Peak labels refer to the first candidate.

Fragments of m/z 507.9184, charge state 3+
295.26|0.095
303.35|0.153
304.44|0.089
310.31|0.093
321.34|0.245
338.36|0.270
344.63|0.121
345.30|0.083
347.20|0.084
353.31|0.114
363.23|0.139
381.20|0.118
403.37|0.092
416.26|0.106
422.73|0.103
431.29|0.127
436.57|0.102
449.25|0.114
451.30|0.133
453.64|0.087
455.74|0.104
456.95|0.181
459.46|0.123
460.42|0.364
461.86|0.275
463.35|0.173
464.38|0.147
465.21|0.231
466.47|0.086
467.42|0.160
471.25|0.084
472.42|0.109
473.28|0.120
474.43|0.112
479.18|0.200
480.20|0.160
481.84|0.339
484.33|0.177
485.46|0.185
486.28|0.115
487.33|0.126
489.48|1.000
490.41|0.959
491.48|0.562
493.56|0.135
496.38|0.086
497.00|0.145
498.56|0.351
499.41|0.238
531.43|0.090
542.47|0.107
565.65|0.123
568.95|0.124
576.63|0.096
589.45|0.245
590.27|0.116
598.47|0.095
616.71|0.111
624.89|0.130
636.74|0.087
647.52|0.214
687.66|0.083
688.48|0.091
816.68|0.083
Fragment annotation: y4 = 460.42; y8^2 = 461.86; y5 = 589.45; y11^2 = 647.52; b8^2 = 467.42; b4 = 487.33; y5 isotope = 590.27; y3 = 403.37; y6 = 688.48
Candidate sequences:
* DLEELSFVEGVER - 90%
Precursor error: -1.6 ppm
Share of listed intensity explained: 15%
Neutral mass: 1520.733 Da
Order not shown by the fragments: D1-L2, S6-F7, V11-R13

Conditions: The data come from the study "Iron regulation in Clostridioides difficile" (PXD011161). organism=Clostridioides difficile 050-P50-2011. Conditions of this sample: material: cells (cytoplasmic proteome); genotype: wild type; treatment: high iron; dose: 15 µM iron; time: exponential growth phase; medium: Clostridium difficile minimal medium (CDMM). Protein cleavage by trypsin. Acquisition: CID on LTQ Orbitrap Elite. Expect fragment mass errors of up to 0.5 m/z.